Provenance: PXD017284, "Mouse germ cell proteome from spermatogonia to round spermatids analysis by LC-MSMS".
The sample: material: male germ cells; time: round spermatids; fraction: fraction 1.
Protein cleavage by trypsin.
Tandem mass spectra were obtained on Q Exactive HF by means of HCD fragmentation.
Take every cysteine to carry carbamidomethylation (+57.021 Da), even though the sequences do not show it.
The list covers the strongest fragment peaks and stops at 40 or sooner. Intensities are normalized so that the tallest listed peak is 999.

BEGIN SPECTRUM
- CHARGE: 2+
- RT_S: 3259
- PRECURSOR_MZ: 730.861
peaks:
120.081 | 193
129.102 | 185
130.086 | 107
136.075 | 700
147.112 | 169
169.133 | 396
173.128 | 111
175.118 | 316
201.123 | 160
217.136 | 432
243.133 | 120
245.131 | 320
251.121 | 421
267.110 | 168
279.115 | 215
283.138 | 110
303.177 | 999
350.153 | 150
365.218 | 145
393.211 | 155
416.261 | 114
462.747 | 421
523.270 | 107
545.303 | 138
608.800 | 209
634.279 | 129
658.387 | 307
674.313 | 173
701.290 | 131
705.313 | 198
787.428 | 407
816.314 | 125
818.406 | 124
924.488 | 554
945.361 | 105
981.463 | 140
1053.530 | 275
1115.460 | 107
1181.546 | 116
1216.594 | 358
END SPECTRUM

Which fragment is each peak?
175.118 y1 +R; 416.261 y3 +QL; 545.303 y4 +E; 658.387 y5 +L; 787.428 y6 +E; 924.488 y7 +H; 462.747 y7^2+; 1053.530 y8 +E; 1216.594 y9 +Y; 608.800 y9^2+; 245.131 b2 +LM; 217.136 a2; 243.133 int(EL); 267.110 int(EH); 136.075 imm. Y

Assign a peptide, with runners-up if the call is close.
  LMYEHELEQLR - very high, 99%
Further peaks fit a co-eluting peptide: QPAIMPGQSYGLEDGSCSYK, charge 3, m/z 729.99; its peaks: 147.112 y1; 701.290 y6; 816.314 y7; 945.361 y8; 1115.460 y10